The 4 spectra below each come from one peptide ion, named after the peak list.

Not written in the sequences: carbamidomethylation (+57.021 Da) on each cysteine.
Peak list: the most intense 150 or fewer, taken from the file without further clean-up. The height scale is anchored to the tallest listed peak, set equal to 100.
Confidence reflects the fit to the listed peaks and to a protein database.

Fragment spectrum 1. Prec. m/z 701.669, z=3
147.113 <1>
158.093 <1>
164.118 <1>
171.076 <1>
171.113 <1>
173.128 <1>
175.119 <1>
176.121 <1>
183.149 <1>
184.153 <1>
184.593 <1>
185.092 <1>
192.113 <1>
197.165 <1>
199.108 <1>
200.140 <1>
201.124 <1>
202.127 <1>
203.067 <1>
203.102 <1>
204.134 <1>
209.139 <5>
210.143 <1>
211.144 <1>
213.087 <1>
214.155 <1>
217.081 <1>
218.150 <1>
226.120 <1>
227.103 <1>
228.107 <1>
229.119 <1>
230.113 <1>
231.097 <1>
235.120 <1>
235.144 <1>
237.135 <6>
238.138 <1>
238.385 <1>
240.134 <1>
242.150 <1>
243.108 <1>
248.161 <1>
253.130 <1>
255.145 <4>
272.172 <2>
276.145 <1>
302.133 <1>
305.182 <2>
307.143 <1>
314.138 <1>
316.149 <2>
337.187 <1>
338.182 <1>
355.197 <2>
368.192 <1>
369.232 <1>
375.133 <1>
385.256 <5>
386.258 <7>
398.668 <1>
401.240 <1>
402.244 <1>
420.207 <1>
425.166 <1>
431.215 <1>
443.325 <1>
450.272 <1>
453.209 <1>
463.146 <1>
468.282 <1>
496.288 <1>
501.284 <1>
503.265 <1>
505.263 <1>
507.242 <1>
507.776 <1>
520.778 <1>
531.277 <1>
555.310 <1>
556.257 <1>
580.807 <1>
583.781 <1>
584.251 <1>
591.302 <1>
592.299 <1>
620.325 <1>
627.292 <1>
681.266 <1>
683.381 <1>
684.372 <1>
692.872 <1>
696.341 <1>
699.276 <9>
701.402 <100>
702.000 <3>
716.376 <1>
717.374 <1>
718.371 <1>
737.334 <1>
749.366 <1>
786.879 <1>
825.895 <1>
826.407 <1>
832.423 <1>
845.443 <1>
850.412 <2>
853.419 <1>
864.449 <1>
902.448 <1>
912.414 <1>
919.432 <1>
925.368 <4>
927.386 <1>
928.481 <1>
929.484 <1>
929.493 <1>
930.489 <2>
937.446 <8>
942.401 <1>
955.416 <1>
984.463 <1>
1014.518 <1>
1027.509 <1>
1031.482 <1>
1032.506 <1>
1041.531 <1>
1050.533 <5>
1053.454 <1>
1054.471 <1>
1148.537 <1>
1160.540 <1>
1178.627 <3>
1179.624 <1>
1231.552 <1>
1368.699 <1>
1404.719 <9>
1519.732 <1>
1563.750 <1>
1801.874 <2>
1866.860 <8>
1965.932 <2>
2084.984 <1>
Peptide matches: {"HVTDMDPEKISTELSDSAK": "high, 99%"}
Explained intensity: 36%; Backbone bonds with an ion: 18 of 18; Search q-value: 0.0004; Measured neutral mass: 2101.985 Da
Matched peaks: y1 at 147.11 | internal-DP-CO at 185.09 | internal-PE-CO at 199.11 | y2-H2O at 200.14 | y2-NH3 at 201.12 | y2-NH3 iso1 at 202.13 | internal-SD at 203.07 | internal-TE-CO at 203.10 | a2 at 209.14 | a2 iso1 at 210.14 | a2 iso2 at 211.14 | internal-DP at 213.09 | internal-TD at 217.08 | y2 at 218.15 | internal-PE at 227.10 | internal-PE iso1 at 228.11 | internal-TE at 231.10 | b2 at 237.14 | b2 iso1 at 238.14 | y3 at 305.18 | internal-VTD at 316.15 | internal-PEK-H2O at 337.19 | b3 at 338.18 | internal-PEK at 355.20 | b7²⁺ at 398.67 | y4 at 420.21 | internal-ISTE at 431.22 | b4 at 453.21 | internal-TDMD at 463.15 | internal-PEKI at 468.28 | y5 at 507.24 | internal-PEKIS at 555.31 | a5 at 556.26 | y11-H2O²⁺ at 580.81 | b10²⁺ at 583.78 | b5 at 584.25 | y6 at 620.33 | b11²⁺ at 627.29 | b6-H2O at 681.27 | b6 at 699.28 | y7 at 749.37 | y15²⁺ at 825.90 | y8 at 850.41 | y9-H2O at 919.43 | b8 at 925.37 | y9 at 937.45 | y10 at 1050.53 | b10-H2O at 1148.54 | y11 at 1178.63 | y11 iso1 at 1179.62 | y13 at 1404.72 | y17 at 1866.86 | y18 at 1965.93

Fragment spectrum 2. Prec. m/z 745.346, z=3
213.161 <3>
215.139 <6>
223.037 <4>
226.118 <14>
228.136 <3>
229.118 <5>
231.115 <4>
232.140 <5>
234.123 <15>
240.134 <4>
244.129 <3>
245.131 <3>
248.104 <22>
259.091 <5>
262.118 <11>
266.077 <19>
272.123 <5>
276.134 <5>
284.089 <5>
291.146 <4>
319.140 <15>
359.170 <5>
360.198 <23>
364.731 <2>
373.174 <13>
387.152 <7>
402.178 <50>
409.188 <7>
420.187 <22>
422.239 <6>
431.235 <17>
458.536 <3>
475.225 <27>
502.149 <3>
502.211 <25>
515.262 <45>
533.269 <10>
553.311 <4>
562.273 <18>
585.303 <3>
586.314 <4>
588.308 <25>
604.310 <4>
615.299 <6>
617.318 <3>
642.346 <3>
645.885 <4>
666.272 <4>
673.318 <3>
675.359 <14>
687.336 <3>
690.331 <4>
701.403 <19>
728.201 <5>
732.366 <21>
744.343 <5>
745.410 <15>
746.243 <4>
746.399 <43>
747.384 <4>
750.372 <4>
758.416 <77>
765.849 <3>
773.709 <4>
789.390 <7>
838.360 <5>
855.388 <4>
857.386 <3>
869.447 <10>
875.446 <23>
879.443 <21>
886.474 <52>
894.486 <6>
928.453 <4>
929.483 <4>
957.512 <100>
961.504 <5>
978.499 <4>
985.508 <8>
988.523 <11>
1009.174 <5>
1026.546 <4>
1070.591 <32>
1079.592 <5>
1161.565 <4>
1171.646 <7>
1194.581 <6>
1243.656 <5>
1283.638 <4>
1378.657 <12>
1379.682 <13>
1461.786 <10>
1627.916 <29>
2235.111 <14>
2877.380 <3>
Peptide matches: {"NFFTGGTMPSSDLFFYFQK": "fairly high, 90%"}
Explained intensity: 9%; Backbone bonds with an ion: 8 of 18; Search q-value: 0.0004; Measured neutral mass: 2233.016 Da
Matched peaks: a2 at 234.12 | b2 at 262.12 | b3 at 409.19 | y3 at 422.24 | y4 at 585.30 | y5 at 732.37 | b8-H2O at 838.36 | y6 at 879.44 | y9 at 1194.58 | y11 at 1378.66

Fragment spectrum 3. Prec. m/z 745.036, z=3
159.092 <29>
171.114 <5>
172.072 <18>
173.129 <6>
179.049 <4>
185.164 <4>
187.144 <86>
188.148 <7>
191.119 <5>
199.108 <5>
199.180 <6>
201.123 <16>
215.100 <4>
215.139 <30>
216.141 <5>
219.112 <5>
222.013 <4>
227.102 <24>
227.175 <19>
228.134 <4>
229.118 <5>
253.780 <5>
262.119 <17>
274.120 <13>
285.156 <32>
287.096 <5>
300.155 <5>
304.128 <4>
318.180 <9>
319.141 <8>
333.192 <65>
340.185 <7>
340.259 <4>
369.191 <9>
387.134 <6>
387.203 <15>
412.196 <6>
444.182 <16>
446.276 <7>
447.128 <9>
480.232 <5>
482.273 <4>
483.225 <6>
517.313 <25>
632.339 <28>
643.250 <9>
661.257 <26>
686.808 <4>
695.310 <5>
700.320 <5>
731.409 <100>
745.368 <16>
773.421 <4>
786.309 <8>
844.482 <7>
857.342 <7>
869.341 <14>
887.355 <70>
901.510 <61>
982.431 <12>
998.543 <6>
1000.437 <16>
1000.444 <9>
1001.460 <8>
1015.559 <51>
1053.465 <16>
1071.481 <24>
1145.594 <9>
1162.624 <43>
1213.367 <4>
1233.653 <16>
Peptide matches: {"TLGGGDCPELAFNGIVDAIWK": "high, 99%"}
Explained intensity: 80%; Backbone bonds with an ion: 13 of 20; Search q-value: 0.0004; Measured neutral mass: 2232.086 Da
Matched peaks: immonium W at 159.09 | internal-LG at 171.11 | internal-NG at 172.07 | a2 at 187.14 | a2 iso1 at 188.15 | internal-AF-CO at 191.12 | internal-PE-CO at 199.11 | b2 at 215.14 | b2 iso1 at 216.14 | internal-AF at 219.11 | internal-PE at 227.10 | internal-LGG at 228.13 | internal-FN at 262.12 | internal-NGI at 285.16 | internal-GGGD at 287.10 | internal-DAI at 300.16 | internal-FNG at 319.14 | y2 at 333.19 | internal-PEL at 340.19 | internal-CPE at 387.13 | y3 at 446.28 | b6-H2O at 483.23 | y4 at 517.31 | y5 at 632.34 | b7-H2O at 643.25 | b7 at 661.26 | y6 at 731.41 | y7 at 844.48 | b9-H2O at 869.34 | b9 at 887.36 | y8 at 901.51 | b10-H2O at 982.43 | y9-NH3 at 998.54 | b10 at 1000.44 | y19-NH3²⁺ at 1001.46 | y9 at 1015.56 | b11-H2O at 1053.47 | b11 at 1071.48 | y10-NH3 at 1145.59 | y10 at 1162.62 | y11 at 1233.65

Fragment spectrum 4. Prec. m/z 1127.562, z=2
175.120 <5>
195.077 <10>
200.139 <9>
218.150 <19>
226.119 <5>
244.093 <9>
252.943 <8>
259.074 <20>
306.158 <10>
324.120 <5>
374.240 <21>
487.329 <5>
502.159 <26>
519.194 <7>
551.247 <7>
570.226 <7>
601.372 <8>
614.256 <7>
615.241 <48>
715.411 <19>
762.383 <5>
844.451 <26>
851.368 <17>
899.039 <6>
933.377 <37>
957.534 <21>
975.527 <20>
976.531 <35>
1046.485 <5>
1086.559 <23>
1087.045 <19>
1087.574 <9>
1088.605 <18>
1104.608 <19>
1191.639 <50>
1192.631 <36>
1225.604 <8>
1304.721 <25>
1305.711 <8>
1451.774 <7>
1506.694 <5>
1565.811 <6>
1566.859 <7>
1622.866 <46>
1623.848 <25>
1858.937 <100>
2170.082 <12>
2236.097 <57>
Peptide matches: {"QM[+15.9949]ENIGNFLSFIENNLGVAK": "high, 99%"}
Explained intensity: 48%; Backbone bonds with an ion: 14 of 19; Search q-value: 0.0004; Measured neutral mass: 2253.109 Da
Matched peaks: y2-H2O at 200.14 | y2 at 218.15 | internal-EN at 244.09 | b2-NH3 at 259.07 | y4 at 374.24 | y5 at 487.33 | b4-NH3 at 502.16 | b4 at 519.19 | y6 at 601.37 | b5-H2O at 614.26 | b5-NH3 at 615.24 | y7 at 715.41 | y8 at 844.45 | b8-NH3 at 933.38 | y9 at 957.53 | y10 at 1104.61 | y11 at 1191.64 | y12 at 1304.72 | y13 at 1451.77 | y14 at 1565.81 | y15 at 1622.87

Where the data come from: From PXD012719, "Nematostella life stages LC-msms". The sample was obtained from Nematostella vectensis. Peptides were generated by digestion with trypsin. Spectra from Q Exactive. Note that fragments of known charge are reported as if singly charged.